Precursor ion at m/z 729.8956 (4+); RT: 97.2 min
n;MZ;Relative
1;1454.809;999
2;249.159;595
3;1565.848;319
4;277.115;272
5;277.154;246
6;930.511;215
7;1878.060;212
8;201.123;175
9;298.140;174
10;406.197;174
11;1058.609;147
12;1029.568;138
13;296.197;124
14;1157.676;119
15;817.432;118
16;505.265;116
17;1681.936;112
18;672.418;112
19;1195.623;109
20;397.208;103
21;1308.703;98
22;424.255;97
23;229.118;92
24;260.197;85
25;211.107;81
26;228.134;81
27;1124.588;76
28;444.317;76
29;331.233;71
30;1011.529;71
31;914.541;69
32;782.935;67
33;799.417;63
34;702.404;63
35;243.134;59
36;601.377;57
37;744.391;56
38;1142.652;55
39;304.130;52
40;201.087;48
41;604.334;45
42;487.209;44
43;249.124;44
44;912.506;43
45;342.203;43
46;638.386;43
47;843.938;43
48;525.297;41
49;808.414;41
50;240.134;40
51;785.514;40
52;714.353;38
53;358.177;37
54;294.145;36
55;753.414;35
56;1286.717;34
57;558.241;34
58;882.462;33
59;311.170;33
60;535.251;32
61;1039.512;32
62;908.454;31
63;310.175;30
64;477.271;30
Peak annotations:
m/z 260.197: y2+
m/z 331.233: y3+
m/z 444.317: y4+
m/z 702.404: y6+
m/z 817.432: y7+
m/z 930.511: y8+
m/z 1058.609: y9+
m/z 1157.676: y10+
m/z 1286.717: y11+
m/z 1454.809: y13+
m/z 1681.936: y15+
m/z 1878.060: y17+
m/z 277.154: b2+
m/z 406.197: b3+
m/z 505.265: b4+
m/z 604.334: b5+
m/z 1039.512: b9+
m/z 799.417: y7-H2O+
m/z 912.506: y8-H2O+
m/z 1565.848: y14-NH3+
m/z 782.935: y14-H2O++
m/z 744.391: b7-H2O+
m/z 249.159: a2+
m/z 477.271: a4+
m/z 201.087: internal AE
m/z 201.123: internal EV-CO
m/z 211.107: internal EV-H2O
m/z 228.134: internal VQ
m/z 229.118: internal EV
m/z 243.134: internal IE
m/z 296.197: internal PVV
m/z 298.140: internal PAE
m/z 311.170: internal NPV
m/z 342.203: internal IEV
m/z 397.208: internal PAEV
m/z 424.255: internal PVVQ
m/z 638.386: internal PAEVKI
Putative peptide: YIEVVGTYNPVVQPAEVKIDEELALK
Estimated probability: 99%
Modifications: none; Monoisotopic mass: 2915.5532 Da; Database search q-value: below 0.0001; Organism: Priestia megaterium; Neutral mass: 2915.553 Da; Stretches of unproven order: Y1-I2, G6-N9, P10-V11, V12-Q13, P14-A15, L25-K26

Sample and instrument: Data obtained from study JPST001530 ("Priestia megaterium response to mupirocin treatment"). The origin of the sample is Priestia megaterium NBRC 15308 = ATCC 14581. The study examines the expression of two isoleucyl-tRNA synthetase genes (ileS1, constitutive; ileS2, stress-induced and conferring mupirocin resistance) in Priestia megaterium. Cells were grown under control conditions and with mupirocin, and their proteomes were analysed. Sample conditions: strain: NBRC 15308 (ATCC 14581). The proteins were cleaved with trypsin. The instrument was Q Exactive.